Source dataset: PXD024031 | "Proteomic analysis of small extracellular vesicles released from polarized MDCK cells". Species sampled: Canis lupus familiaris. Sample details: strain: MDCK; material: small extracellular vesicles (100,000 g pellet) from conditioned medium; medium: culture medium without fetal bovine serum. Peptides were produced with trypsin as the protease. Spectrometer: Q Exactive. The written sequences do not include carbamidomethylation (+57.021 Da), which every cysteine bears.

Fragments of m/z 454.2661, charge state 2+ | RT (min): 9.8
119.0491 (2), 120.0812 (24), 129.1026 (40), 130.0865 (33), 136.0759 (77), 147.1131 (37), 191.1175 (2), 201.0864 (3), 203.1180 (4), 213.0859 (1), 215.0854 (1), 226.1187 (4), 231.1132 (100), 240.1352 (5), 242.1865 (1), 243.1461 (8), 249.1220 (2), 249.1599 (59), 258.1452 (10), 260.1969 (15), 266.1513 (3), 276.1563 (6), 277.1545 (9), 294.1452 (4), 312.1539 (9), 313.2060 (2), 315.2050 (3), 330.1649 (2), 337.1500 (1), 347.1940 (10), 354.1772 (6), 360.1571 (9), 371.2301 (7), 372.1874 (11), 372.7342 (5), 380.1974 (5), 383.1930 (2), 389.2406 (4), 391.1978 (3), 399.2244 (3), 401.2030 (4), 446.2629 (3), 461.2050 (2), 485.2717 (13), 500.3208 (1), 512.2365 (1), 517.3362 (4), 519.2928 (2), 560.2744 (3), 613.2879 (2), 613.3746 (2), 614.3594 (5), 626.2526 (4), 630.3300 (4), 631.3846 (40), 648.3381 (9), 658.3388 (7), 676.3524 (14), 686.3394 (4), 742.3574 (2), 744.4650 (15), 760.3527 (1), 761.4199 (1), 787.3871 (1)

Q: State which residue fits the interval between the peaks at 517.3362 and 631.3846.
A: gap=114.0484; residue=asparagine (N); residue mass=114.0429

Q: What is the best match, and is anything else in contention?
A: YINKEIK (secure)

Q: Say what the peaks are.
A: 129.1026: y1-18; 130.0865: y1-17; 136.0759: immonium Y; 147.1131: y1; 240.1352: internal KE-18; 242.1865: y2-18; 243.1461: internal NK; 249.1599: a2; 258.1452: internal KE; 260.1969: y2; 277.1545: b2; 354.1772: internal NKE-18; 371.2301: y3-18; 372.1874: internal NKE; 372.7342: y6^2; 389.2406: y3; 391.1978: b3; 485.2717: internal INKE; 517.3362: y4; 519.2928: b4; 613.3746: y5-18; 630.3300: b5-18; 631.3846: y5; 648.3381: b5; 744.4650: y6; 761.4199: b6